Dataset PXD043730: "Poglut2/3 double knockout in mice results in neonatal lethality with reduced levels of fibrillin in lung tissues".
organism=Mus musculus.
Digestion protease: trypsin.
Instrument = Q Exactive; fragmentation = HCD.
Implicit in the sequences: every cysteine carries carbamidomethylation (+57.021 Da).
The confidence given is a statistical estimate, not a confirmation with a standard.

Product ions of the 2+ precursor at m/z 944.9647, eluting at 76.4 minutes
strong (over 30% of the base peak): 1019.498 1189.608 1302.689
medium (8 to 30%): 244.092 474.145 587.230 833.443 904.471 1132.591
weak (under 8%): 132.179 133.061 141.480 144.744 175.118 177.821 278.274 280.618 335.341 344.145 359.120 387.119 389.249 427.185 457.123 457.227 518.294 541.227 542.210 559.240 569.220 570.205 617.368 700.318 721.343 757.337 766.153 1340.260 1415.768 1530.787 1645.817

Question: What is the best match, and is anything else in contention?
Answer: DQDDLLGLDASEVELTR [0.99]

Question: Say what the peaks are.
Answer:
175.12 y1
389.25 y3
518.29 y4
617.37 y5
833.44 y7
904.47 y8
1019.50 y9
1132.59 y10
1189.61 y11
1302.69 y12
1415.77 y13
1530.79 y14
1645.82 y15
244.09 b2
359.12 b3
474.15 b4
587.23 b5
700.32 b6
757.34 b7
457.12 b4-NH3
569.22 b5-H2O
570.21 b5-NH3
344.15 internal DDL
457.23 internal DDLL

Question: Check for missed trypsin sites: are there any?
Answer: Missed sites: 0.